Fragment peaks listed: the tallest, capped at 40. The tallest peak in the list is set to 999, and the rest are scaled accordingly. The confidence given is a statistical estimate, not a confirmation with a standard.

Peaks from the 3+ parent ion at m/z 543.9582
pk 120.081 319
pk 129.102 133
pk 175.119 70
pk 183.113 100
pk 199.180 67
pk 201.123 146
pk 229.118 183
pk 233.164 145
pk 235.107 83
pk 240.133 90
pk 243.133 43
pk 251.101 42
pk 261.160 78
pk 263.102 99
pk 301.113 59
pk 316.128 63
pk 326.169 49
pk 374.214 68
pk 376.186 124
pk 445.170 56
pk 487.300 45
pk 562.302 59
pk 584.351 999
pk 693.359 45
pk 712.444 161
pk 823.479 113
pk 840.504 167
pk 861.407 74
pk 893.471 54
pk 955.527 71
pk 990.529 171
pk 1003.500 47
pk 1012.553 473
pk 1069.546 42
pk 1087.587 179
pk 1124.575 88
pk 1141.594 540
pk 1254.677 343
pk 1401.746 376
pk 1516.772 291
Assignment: LDFLEGDQKPLAQR [very strong]
Mods: none
Formula: C72H116N20O23
Error: +0.3 ppm
Intensity explained: 80%
Bonds covered: 12 of 13
Order not shown by the fragments: A12-Q13
Assigned peaks: 175.119 (y1+); 374.214 (y3+); 487.300 (y4+); 584.351 (y5+); 712.444 (y6+); 840.504 (y7+); 955.527 (y8+); 1012.553 (y9+); 1141.594 (y10+); 1254.677 (y11+); 1401.746 (y12+); 1516.772 (y13+); 229.118 (b2+); 376.186 (b3+); 823.479 (y7-NH3+); 1124.575 (y10-NH3+); 201.123 (a2+); 233.164 (internal FL-CO); 235.107 (internal DF-CO); 243.133 (internal LE); 261.160 (internal FL); 263.102 (internal DF); 301.113 (internal GDQ); 120.081 (immonium F)

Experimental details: The digest was prepared with trypsin. Spectrometer: Orbitrap Fusion Lumos.